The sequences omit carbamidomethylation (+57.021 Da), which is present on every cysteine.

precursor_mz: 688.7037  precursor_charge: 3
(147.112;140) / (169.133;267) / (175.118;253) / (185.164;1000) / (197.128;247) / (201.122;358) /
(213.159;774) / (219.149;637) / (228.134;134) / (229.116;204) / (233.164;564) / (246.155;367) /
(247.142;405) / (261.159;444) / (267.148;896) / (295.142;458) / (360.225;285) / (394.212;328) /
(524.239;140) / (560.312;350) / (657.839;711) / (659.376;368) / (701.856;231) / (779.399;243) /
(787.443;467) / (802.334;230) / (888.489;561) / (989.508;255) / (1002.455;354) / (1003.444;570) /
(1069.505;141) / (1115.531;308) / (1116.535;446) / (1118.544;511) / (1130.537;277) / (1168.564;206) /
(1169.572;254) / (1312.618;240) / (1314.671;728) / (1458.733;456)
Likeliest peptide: IVFFVGSPVEDEEKELVK
Match confidence: 90%
Lower-ranked matches: -
PTMs: none
Elemental formula: C96H150N20O30
Calculated mass: 2063.0827 Da
Error: +3.2 ppm
Explained intensity: 34%
Backbone bonds with an ion: 8 of 17
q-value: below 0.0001
Order not shown by the fragments: I1-V2, G6-S7, P8-V9, D11-V17
Fragment matches: 147.11 -> y1 | 185.16 -> a2 | 213.16 -> b2 | 360.23 -> b3 | 394.21 -> internal-VFF | 657.84 -> y11^2 | 779.40 -> y14^2 | 989.51 -> y8 | 1118.54 -> y9 | 1314.67 -> y11 | 1458.73 -> y13

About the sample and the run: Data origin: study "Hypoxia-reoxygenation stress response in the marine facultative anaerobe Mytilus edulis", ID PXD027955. The origin of the sample is Mytilus edulis. Experimental condition: material: digestive gland mitochondria; extract: phosphoprotein enrichment; treatment: normoxic control. For digestion, trypsin was used. The data come from Q Exactive.